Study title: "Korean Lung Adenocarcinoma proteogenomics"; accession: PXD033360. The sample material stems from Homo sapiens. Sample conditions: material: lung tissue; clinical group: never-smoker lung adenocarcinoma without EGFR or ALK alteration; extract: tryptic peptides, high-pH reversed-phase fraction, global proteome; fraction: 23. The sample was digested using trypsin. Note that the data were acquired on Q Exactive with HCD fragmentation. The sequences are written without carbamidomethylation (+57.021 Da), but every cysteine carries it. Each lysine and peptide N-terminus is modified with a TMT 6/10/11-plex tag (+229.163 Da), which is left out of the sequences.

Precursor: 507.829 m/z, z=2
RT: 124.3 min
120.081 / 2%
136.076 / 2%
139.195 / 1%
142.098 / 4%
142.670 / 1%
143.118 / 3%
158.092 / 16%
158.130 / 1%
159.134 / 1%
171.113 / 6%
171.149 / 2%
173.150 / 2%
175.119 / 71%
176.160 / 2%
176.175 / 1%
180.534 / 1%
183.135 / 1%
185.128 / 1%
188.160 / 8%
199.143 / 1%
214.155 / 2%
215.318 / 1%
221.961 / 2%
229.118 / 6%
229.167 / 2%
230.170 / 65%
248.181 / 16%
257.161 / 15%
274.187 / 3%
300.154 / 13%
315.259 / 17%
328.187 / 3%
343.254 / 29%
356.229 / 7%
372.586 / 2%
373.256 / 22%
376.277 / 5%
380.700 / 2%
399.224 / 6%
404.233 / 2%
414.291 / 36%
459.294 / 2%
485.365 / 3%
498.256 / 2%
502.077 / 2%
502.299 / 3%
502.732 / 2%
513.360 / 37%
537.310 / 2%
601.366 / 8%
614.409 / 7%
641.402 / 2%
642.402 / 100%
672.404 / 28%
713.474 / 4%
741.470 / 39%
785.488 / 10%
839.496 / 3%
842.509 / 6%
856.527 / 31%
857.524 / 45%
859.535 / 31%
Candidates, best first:
#1 IAVEVVR (0.99)
Modifications: only the fixed ones; Calculated mass: 1013.6436 Da; Bond coverage: 6 of 6; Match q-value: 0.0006; From protein: Iron-sulfur cluster transfer protein NUBPL (NUBPL, Q8TB37); Location: 306-312; Residues the ladder does not order: none
Fragment ions: 143.118 [int(AV-CO)] | 158.092 [y1-NH3] | 171.113 [int(AV)] | 171.149 [int(VV-CO)] | 175.119 [y1] | 199.143 [int(VV)] | 229.118 [int(VE)] | 230.170 [cleaved tag] | 257.161 [y2-NH3] | 274.187 [y2] | 300.154 [int(AVE)] | 315.259 [a1] | 328.187 [int(VEV)] | 343.254 [b1] | 356.229 [y3-NH3] | 373.256 [y3] | 399.224 [int(AVEV)] | 414.291 [b2] | 485.365 [a3] | 502.299 [y4] | 513.360 [b3] | 601.366 [y5] | 614.409 [a4] | 642.402 [b4] | 672.404 [y6] | 713.474 [a5] | 741.470 [b5]